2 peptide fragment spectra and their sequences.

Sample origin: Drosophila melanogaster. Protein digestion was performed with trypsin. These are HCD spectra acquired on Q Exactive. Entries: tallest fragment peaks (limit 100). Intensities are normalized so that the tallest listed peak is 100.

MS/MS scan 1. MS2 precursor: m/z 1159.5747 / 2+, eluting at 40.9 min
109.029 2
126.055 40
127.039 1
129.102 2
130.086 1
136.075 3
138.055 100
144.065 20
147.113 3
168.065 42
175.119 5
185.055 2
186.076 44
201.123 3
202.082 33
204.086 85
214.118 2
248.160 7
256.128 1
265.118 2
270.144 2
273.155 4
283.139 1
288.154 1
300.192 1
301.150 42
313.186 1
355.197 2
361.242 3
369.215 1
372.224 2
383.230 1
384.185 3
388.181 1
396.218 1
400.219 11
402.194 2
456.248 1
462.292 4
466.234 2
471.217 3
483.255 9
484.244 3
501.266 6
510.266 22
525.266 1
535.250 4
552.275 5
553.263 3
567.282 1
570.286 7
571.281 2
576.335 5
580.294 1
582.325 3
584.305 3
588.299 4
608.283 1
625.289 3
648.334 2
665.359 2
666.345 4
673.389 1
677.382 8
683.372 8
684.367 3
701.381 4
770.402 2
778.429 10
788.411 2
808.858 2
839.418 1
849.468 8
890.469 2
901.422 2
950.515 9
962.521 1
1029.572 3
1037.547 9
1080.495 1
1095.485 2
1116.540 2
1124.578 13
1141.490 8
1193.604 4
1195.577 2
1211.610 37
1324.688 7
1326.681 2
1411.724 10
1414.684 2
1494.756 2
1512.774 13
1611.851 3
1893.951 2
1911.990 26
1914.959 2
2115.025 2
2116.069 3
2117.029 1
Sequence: SNVVTSISSSTATTNTITK and O-linked sugar of composition HexNAc2 (+406.159 Da), position not fixed by the fragments (0.90)
Peaks accounted for:
* 129.102 = y1-H2O
* 130.086 = y1-NH3
* 138.055 = HexNAc fragment
* 144.065 = HexNAc fragment
* 147.113 = y1
* 168.065 = HexNAc-2H2O
* 185.055 = b2-NH3
* 186.076 = HexNAc-H2O
* 201.123 = internal VT
* 202.082 = b2
* 204.086 = HexNAc
* 214.118 = internal NV
* 248.160 = y2
* 270.144 = internal VTS-H2O
* 273.155 = a3
* 283.139 = b3-H2O
* 288.154 = internal VTS
* 300.192 = internal VVT
* 301.150 = b3
* 313.186 = internal NVV
* 361.242 = y3
* 372.224 = a4
* 388.181 = internal ATTN
* 400.219 = b4
* 462.292 = y4
* 483.255 = b5-H2O
* 484.244 = b5-NH3
* 501.266 = b5
* 510.266 = y10-H2O++
* 570.286 = b6-H2O
* 576.335 = y5
* 588.299 = b6
* 673.389 = a7
* 677.382 = y6
* 683.372 = b7-H2O
* 701.381 = b7
* 770.402 = b8-H2O
* 778.429 = y7
* 788.411 = b8
* 849.468 = y8
* 950.515 = y9
* 1037.547 = y10
* 1124.578 = y11
* 1193.604 = y12-H2O
* 1211.610 = y12
* 1324.688 = y13
* 1411.724 = y14
* 1494.756 = y15-H2O
* 1512.774 = y15
* 1611.851 = y16
* 1911.990 = Y0

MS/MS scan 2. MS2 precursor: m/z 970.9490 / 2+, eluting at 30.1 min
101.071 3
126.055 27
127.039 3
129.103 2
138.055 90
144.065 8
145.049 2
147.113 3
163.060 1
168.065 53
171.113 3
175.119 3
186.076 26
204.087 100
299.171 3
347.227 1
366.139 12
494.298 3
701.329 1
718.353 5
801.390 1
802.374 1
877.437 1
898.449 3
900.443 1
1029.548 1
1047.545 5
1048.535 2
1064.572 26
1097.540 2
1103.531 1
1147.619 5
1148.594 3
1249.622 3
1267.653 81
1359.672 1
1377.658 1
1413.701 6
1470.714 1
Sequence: VAQASN[Glycan:HexNAc2Hex2Fuc1]FTVK (0.90)
Chemical formula: C81H133N15O39; Mass error: -2.6 ppm; Bond coverage: 5 of 9; Protein: LD29322p (Dmel\CG8507, Q9VH64)
Peaks accounted for:
* 101.071 = imm Q
* 129.103 = y1-H2O
* 138.055 = HexNAc fragment
* 144.065 = HexNAc fragment
* 147.113 = y1
* 168.065 = HexNAc-2H2O
* 171.113 = b2
* 186.076 = HexNAc-H2O
* 204.087 = HexNAc
* 299.171 = b3
* 347.227 = y3
* 366.139 = HexHexNAc
* 494.298 = y4
* 701.329 = b7-NH3
* 718.353 = b7
* 801.390 = b8-H2O
* 802.374 = b8-NH3
* 877.437 = y8-NH3
* 1064.572 = Y0
* 1267.653 = Y1
* 1413.701 = Y1+Fuc